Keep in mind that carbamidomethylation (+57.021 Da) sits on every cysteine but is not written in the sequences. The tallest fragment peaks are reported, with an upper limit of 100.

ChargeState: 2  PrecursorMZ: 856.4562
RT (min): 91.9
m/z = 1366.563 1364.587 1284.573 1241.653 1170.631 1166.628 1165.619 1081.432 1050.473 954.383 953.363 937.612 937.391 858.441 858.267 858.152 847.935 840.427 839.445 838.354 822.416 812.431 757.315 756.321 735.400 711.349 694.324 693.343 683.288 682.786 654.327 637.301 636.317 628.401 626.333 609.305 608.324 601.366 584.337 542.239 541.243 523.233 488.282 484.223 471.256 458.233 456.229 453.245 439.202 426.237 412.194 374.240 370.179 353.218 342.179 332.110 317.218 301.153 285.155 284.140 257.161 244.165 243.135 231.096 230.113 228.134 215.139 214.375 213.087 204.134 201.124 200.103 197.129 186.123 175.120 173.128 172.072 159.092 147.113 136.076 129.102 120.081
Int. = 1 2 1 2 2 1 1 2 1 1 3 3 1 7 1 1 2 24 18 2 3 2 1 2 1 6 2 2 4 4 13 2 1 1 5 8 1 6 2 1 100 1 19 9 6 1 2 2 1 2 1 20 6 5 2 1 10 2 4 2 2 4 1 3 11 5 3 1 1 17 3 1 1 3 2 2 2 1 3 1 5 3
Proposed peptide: ELTDDSNPIVAITVPK
Conf.: 0.90
Could also be: none
Elemental formula: C75H126N18O27
Theoretical neutral mass: 1710.9040 Da
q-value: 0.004
Order not shown by the fragments: E1-L2, T3-N7, P8-V10, A11-V14
Fragment ions: 147.113 y1 +K, 244.165 y2 +P, 628.401 y6, 937.612 y9 +PIV, 735.400 y14++, 243.135 b2 +EL, 129.102 y1-H2O, 215.139 a2

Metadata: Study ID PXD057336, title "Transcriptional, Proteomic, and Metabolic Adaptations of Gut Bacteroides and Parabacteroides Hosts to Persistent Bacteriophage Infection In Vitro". Enzyme used for proteolysis: trypsin. Instrument = Orbitrap Exploris 480; fragmentation = HCD.